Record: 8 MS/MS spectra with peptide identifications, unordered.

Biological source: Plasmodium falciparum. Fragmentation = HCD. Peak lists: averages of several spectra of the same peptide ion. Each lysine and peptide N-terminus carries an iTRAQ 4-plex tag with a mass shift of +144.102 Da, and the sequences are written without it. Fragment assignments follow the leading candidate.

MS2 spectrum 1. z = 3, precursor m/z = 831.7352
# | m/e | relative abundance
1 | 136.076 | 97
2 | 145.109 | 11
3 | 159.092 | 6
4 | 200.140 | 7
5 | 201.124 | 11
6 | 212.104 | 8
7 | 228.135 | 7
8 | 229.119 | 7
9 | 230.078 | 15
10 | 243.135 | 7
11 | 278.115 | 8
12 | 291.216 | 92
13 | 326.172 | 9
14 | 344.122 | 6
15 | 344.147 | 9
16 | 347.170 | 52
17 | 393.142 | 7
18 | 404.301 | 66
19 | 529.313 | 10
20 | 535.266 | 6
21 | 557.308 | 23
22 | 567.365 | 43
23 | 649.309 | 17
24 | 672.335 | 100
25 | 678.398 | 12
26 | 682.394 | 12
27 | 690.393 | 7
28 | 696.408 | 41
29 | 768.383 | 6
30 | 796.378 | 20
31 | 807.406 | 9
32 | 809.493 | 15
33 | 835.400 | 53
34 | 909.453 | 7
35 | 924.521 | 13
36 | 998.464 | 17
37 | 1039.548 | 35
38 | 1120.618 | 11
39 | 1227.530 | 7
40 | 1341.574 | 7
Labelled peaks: 291.216 (y1 +K), 404.301 (y2 +L), 567.365 (y3 +Y), 696.408 (y4 +E), 809.493 (y5 +I), 924.521 (y6 +D), 1039.548 (y7 +D), 347.170 (b2 +SD), 557.308 (b4 +PL), 672.335 (b5 +D), 835.400 (b6 +Y), 998.464 (b7 +Y), 1227.530 (b9 +ND), 1341.574 (b10 +N), 678.398 (y4-H2O), 529.313 (a4), 807.406 (a6), 200.140 (int(NI-CO)), 201.124 (int(LD-CO)), 228.135 (int(NI)), 229.119 (int(LD)), 230.078 (int(ND)), 243.135 (int(IE)), 278.115 (int(YN)), 326.172 (int(DPL)), 344.122 (int(NDN)), 344.147 (int(IDD)), 393.142 (int(YND)), 136.076 (Imm-Y), 145.109 (cleaved tag)
Peptide: SDPLDYYNDNIDDIEYLK
Confidence: 99%
Molecular formula: C106[13C]6H165N23[15N]2O39
Explained intensity: 89%

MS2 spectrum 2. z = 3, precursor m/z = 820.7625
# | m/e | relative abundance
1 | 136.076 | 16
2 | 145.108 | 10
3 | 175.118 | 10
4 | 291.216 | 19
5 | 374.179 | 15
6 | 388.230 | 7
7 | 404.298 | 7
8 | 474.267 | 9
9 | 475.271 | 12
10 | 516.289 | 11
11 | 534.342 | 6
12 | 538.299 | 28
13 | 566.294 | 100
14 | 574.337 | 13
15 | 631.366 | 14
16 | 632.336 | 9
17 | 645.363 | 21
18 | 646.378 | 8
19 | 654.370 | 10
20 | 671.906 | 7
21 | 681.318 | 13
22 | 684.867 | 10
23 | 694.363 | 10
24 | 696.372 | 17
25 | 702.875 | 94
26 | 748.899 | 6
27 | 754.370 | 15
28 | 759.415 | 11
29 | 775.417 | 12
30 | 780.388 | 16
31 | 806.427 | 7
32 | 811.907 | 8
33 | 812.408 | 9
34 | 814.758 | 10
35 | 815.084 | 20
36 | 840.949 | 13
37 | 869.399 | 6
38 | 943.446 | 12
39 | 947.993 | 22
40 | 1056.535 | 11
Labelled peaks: 175.118 (y1 +R), 566.294 (y4 +YLD), 681.318 (y5 +D), 780.388 (y6 +V), 943.446 (y7 +Y), 1056.535 (y8 +I), 696.372 (y14^3+), 374.179 (b2 +ND), 646.378 (b3 +K), 775.417 (b4 +E), 645.363 (b7^2+ +QNK), 702.875 (b8^2+ +D), 759.415 (b9^2+ +I), 840.949 (b10^2+ +Y), 947.993 (b12^2+ +VD), 694.363 (b8-NH3^2+), 814.758 (precursor-H2O^3+), 815.084 (precursor-NH3^3+), 388.230 (int(DK)), 136.076 (Imm-Y), 145.108 (cleaved tag)
Peptide: NDKEQNKDIYVDYLDR
Confidence: 99%
Molecular formula: C99[13C]9H170N27[15N]3O35
Explained intensity: 68%

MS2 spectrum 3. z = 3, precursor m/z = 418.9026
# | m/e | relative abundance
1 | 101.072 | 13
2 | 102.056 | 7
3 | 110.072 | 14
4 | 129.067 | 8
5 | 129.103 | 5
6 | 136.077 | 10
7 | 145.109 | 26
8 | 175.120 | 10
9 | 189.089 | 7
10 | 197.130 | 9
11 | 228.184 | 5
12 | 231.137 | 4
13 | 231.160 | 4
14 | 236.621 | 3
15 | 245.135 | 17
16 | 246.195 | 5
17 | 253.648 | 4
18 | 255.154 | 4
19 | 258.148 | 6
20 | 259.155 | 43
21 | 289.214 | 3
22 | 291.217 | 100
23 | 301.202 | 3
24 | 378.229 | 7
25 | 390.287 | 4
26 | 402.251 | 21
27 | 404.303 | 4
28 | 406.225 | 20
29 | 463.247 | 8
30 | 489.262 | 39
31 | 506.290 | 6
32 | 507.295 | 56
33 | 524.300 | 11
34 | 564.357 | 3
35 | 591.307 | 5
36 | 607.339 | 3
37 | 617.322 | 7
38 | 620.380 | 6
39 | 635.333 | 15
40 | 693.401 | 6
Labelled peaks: 291.217 (y1 +K), 507.295 (y3 +SE), 620.380 (y4 +I), 259.155 (b1 +N), 406.225 (b2 +F), 635.333 (b4 +TQ), 402.251 (y2-H2O), 489.262 (b3-H2O), 617.322 (b4-H2O), 231.160 (a1), 378.229 (a2), 607.339 (a4), 101.072 (Imm-Q), 102.056 (Imm-E), 145.109 (cleaved tag)
Peptide: NFTQISEK
Confidence: 99%
Molecular formula: C50[13C]6H91N13[15N]2O17
Explained intensity: 69%

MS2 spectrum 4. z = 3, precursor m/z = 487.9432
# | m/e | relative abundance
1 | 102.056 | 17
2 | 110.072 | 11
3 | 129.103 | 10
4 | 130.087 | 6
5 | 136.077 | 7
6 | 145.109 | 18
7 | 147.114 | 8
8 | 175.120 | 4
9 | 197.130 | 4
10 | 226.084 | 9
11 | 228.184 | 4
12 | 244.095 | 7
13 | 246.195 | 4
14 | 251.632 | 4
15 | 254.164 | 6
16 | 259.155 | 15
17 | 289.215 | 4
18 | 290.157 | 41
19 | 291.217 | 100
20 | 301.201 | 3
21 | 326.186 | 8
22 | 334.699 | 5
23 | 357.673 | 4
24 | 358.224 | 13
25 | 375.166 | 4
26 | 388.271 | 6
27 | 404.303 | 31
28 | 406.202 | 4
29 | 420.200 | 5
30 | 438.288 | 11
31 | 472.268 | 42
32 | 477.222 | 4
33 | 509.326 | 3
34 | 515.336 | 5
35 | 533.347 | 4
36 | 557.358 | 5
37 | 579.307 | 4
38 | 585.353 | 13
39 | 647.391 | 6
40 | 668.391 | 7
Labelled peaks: 291.217 (y1 +K), 404.303 (y2 +I), 533.347 (y3 +E), 647.391 (y4 +N), 259.155 (b1 +N), 358.224 (b2 +V), 472.268 (b3 +N), 585.353 (b4 +L), 515.336 (y3-H2O), 668.391 (b5-H2O), 557.358 (a4), 226.084 (int(EN-H2O)), 244.095 (int(EN)), 102.056 (Imm-E), 145.109 (cleaved tag)
Peptide: NVNLTENEIK
Confidence: 99%
Molecular formula: C57[13C]6H108N16[15N]2O21
Explained intensity: 63%

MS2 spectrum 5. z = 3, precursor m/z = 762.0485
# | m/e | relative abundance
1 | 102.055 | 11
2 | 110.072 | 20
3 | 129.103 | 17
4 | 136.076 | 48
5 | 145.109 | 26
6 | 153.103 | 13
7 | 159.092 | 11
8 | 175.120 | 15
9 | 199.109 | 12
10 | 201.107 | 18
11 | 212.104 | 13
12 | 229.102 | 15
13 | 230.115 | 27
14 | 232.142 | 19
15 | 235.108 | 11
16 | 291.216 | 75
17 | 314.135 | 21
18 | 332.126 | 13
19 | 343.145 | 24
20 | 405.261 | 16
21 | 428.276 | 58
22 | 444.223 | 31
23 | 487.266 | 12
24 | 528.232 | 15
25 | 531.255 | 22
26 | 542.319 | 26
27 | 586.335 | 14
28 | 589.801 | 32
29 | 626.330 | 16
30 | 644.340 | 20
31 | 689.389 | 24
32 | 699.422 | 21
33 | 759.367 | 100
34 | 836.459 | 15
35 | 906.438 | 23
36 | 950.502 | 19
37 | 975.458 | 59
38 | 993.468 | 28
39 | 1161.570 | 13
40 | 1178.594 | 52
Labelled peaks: 291.216 (y1 +K), 428.276 (y2 +H), 542.319 (y3 +N), 689.389 (y4 +F), 836.459 (y5 +F), 950.502 (y6 +N), 1178.594 (y8 +PM), 589.801 (y8^2+), 232.142 (b1 +S), 444.223 (b3 +PD), 531.255 (b4 +S), 644.340 (b5 +L), 759.367 (b6 +D), 906.438 (b7 +F), 993.468 (b8 +S), 1161.570 (y8-NH3), 626.330 (b5-H2O), 975.458 (b8-H2O), 201.107 (int(PM-CO)), 229.102 (int(PM)), 235.108 (int(FS)), 343.145 (int(PMN)), 528.232 (int(PDSLD)), 110.072 (Imm-H), 145.109 (cleaved tag)
Peptide: SPDSLDFSIPMNFFNHK
Confidence: 99%
Molecular formula: C99[13C]6H154N24[15N]2O29S
Explained intensity: 74%

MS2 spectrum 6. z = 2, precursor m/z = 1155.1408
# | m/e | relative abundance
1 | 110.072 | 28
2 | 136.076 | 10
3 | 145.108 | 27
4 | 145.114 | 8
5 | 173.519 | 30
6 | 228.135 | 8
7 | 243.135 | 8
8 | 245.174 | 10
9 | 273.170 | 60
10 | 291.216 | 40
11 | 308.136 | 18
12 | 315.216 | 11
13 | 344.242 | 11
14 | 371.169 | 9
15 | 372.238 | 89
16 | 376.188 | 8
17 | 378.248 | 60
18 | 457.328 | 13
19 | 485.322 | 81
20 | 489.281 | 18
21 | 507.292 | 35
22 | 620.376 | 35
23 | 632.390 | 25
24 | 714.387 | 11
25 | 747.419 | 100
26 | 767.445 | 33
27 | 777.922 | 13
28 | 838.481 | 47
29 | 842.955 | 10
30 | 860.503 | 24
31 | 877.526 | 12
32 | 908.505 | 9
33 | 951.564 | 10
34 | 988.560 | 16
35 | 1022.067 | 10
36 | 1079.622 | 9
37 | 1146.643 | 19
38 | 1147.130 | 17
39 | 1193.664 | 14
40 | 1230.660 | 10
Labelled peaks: 291.216 (y1 +K), 378.248 (y2 +S), 507.292 (y3 +E), 620.376 (y4 +I), 767.445 (y5 +F), 838.481 (y6 +A), 951.564 (y7 +I), 1079.622 (y8 +Q), 1193.664 (y9 +N), 273.170 (b1 +Q), 372.238 (b2 +V), 485.322 (b3 +I), 632.390 (b4 +F), 747.419 (b5 +D), 860.503 (b6 +L), 988.560 (b7 +Q), 1230.660 (b9 +QN), 489.281 (y3-H2O), 245.174 (a1), 344.242 (a2), 457.328 (a3), 243.135 (int(IE)), 371.169 (int(QQN)), 376.188 (int(IFD)), 145.108 (cleaved tag)
Peptide: QVIFDLQQNQIAFIESK
Confidence: 99%
Molecular formula: C100[13C]6H169N25[15N]2O30
Explained intensity: 79%

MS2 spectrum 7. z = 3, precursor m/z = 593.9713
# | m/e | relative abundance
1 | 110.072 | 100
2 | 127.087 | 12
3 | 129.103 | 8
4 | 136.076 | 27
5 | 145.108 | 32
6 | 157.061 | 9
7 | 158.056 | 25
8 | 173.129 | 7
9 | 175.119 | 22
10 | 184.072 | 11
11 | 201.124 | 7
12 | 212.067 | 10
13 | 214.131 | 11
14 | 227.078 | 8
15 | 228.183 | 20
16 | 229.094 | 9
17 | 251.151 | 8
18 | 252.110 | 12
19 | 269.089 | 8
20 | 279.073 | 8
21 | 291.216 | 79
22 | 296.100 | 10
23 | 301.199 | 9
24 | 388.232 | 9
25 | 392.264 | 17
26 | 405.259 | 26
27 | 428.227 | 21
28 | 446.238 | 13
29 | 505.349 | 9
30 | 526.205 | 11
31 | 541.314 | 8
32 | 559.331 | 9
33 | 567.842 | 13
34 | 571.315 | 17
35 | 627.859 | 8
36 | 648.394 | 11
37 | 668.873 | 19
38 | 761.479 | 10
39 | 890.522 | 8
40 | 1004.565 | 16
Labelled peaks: 175.119 (y1 +R), 648.394 (y4 +SNK), 761.479 (y5 +L), 890.522 (y6 +E), 1004.565 (y7 +N), 571.315 (y8^2+ +H), 627.859 (y9^2+ +I), 526.205 (b3 +S(ph)VD), 428.227 (b3-H3PO4), 541.314 (b4-H3PO4), 110.072 (Imm-H), 145.108 (cleaved tag)
Peptide: S(ph)VDIHNELSNKR
Confidence: 99%
Molecular formula: C66[13C]6H123N22[15N]2O26P
Explained intensity: 39%

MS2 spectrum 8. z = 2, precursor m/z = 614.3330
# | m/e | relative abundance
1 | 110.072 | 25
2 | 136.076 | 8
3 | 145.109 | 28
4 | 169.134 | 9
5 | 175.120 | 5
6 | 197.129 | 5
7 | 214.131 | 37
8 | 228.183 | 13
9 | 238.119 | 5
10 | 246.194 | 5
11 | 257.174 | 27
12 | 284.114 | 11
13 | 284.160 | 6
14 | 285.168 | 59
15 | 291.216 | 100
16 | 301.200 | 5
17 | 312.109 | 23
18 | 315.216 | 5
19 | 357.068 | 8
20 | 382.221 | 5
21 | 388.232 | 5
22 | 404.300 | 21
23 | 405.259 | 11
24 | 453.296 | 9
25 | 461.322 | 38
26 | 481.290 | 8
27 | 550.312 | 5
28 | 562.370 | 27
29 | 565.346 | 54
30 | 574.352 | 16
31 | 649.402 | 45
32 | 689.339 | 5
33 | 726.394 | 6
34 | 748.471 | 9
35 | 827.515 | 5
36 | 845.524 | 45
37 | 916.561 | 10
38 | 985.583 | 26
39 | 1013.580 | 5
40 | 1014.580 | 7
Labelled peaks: 291.216 (y1 +K), 404.300 (y2 +I), 461.322 (y3 +G), 562.370 (y4 +T), 649.402 (y5 +S), 748.471 (y6 +V), 845.524 (y7 +P), 916.561 (y8 +A), 312.109 (b1 +S(ph)), 827.515 (y7-H2O), 285.168 (b2-H3PO4), 382.221 (b3-H3PO4), 481.290 (b4-H3PO4), 726.394 (b7-H3PO4), 284.114 (a1), 565.346 (precursor-H3PO4^2+), 169.134 (int(PV-CO)), 197.129 (int(PV)), 284.160 (int(PVS)), 145.109 (cleaved tag)
Peptide: S(ph)APVSTGIK
Confidence: 99%
Molecular formula: C45[13C]6H91N12[15N]2O18P
Explained intensity: 69%